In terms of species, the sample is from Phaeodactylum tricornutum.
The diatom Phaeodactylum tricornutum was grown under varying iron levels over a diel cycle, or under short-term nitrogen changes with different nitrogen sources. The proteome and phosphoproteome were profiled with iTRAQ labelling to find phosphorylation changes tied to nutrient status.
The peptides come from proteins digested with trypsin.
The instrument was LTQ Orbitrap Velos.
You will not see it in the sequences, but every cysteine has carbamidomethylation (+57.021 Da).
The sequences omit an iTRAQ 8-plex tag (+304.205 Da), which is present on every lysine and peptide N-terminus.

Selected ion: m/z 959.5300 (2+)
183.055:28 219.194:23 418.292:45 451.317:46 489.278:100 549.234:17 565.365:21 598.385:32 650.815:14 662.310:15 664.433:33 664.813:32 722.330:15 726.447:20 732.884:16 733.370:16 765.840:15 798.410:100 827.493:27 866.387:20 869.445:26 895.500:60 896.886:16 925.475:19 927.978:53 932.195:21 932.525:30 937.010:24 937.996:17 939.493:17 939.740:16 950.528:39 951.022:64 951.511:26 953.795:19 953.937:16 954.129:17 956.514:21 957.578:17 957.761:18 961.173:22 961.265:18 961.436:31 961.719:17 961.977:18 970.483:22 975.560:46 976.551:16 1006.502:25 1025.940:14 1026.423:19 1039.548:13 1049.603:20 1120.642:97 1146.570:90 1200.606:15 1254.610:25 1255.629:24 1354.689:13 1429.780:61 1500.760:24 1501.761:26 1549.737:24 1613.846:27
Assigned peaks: 489.28: y5, 798.41: y8, 869.45: y9, 1006.50: y10, 1254.61: y12, 1500.76: y14, 418.29: b1, 565.37: b2, 664.43: b3, 1049.60: b6, 1120.64: b7, 1429.78: b10, 950.53: prec-H2O++, 951.02: prec-NH3++, 1501.76: y14 isotope
Putative peptide: LFVFTHAPPN(+0.98)GSGLR [0.99]
Modified residues: deamidation on N10; Formula: C82[13C]7H136N23[15N]O23; Mass error: +2.0 ppm; Explained intensity: 38%; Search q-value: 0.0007; Neutral mass: 1917.045 Da; Residues whose order the peaks leave open: F4-T5, P8-N10, G11-R15